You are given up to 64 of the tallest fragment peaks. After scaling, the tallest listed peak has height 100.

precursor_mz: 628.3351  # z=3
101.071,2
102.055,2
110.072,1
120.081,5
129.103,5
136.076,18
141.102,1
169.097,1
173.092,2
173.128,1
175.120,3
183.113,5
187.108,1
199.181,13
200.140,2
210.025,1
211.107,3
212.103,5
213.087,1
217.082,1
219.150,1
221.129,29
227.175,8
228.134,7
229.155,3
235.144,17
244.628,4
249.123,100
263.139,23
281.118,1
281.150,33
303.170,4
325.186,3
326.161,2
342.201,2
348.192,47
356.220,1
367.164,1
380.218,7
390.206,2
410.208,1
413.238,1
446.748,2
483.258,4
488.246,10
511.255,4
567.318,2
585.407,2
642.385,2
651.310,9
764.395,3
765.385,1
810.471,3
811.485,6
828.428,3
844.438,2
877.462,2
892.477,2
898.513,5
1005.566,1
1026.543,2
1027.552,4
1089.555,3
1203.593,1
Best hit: LNPNIKNPDLIYPSER (probable)
Mods: none; Formula: C84H135N23O26; From protein: LysM domain-containing protein (AXG93_4139s1040, A0A176VRA9); Order not shown by the fragments: L1-N2, N4-K6, P8-D9, P13-E15
Annotated peaks:
  136.076 immonium Y
  488.246 y4
  651.310 y5
  228.134 b2
  244.628 y4++
  175.120 y1
  325.186 b3
  211.107 b2-NH3
  764.395 y6
  1089.555 y9
  828.428 y14++
  326.161 y5++
  200.140 a2
  877.462 y7
  102.055 immonium E
  1203.593 y10

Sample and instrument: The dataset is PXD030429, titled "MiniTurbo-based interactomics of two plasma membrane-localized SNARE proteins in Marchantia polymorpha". The origin of the sample is Marchantia polymorpha. Digested with trypsin. Spectra were acquired by HCD fragmentation; the instrument was Q Exactive.